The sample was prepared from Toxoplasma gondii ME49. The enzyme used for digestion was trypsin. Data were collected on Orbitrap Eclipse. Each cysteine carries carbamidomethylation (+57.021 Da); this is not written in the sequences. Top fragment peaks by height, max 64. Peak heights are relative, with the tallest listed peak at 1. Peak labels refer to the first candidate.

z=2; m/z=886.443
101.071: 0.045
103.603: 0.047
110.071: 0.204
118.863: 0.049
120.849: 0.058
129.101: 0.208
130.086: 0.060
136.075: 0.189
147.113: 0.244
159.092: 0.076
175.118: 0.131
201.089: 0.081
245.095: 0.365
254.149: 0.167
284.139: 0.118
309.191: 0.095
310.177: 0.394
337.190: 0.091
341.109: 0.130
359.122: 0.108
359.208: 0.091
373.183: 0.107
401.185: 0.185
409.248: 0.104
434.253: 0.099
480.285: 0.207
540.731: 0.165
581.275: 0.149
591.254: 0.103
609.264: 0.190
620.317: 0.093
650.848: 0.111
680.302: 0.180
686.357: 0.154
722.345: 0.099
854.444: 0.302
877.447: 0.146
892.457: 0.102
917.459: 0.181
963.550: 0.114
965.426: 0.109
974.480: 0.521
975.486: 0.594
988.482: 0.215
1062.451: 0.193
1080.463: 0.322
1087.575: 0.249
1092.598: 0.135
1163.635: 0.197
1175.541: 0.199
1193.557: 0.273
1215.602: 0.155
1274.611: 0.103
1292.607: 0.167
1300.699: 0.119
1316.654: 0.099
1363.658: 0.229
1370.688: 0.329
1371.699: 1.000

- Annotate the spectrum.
  147.11 is y1 +K; 310.18 is y2 +Y; 409.25 is y3 +V; 480.29 is y4 +A; 963.55 is y9; 1092.60 is y10 +E; 1163.64 is y11 +A; 1300.70 is y12 +H; 650.85 is y12²⁺; 359.12 is b3 +END; 609.26 is b5 +LH; 680.30 is b6 +A; 965.43 is b9 +EGV; 1080.46 is b10 +D; 540.73 is b10²⁺; 1193.56 is b11 +L; 1292.61 is b12 +V; 1363.66 is b13 +A; 129.10 is y1-H2O; 130.09 is y1-NH3; 341.11 is b3-H2O; 591.25 is b5-H2O; 1062.45 is b10-H2O; 1175.54 is b11-H2O; 1274.61 is b12-H2O; 877.45 is parent-H2O²⁺; 201.09 is internal-AE; 110.07 is Imm-H; 136.08 is Imm-Y

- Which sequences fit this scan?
  ENDLHAEGVDLVAVYK
Conf.: 90%

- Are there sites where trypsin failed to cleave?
  The peptide contains none.

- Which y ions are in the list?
  y1, y2, y3, y4, y9, y10, y11 and y12.

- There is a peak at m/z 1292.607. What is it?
  Assignment for m/z 1292.607: b12, i.e. the first 12 residues (ENDLHAEGVDLV), charge 1+.

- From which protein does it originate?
  Uncharacterized protein (TGME49_229640, S8F075), residues 838 to 853.